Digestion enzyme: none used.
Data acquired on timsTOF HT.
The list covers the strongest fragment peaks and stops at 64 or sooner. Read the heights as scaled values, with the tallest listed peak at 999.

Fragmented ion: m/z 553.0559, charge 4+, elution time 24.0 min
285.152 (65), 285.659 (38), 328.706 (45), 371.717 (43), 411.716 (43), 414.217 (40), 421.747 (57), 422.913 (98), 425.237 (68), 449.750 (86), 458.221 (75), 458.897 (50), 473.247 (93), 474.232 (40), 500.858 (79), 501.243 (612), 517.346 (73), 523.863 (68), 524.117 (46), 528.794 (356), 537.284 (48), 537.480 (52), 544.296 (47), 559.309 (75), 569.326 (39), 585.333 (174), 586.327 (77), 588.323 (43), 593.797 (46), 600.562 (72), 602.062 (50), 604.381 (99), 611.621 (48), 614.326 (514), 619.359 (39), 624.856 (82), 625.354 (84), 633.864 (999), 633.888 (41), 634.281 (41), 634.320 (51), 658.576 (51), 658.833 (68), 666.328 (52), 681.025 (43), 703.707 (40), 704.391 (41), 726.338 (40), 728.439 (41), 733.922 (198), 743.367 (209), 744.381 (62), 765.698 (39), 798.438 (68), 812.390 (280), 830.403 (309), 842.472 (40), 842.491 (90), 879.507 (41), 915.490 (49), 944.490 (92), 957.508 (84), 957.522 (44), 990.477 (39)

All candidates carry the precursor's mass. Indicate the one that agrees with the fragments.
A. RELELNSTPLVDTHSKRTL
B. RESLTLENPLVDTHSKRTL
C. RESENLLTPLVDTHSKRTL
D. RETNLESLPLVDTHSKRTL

The peptide is RETNLESLPLVDTHSKRTL (D). Matches (b and y ions) = 9 for A, 9 for B, 9 for C and 15 for D.

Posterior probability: 0.99
What each peak is:
- y7++, 421.747
- y11+++, 422.913
- PLVD internal, 425.237
- a4+, 473.247
- b4+, 501.243
- y4+, 517.346
- y9++, 528.794
- y10++, 585.333
- y5+, 604.381
- b5+, 614.326
- y11-H2O++, 624.856
- y11-NH3++, 625.354
- y11++, 633.864
- b6-NH3+, 726.338
- y13++, 733.922
- b6+, 743.367
- y14++, 798.438
- b7-H2O+, 812.390
- b7+, 830.403
- y7+, 842.491
- y8+, 957.508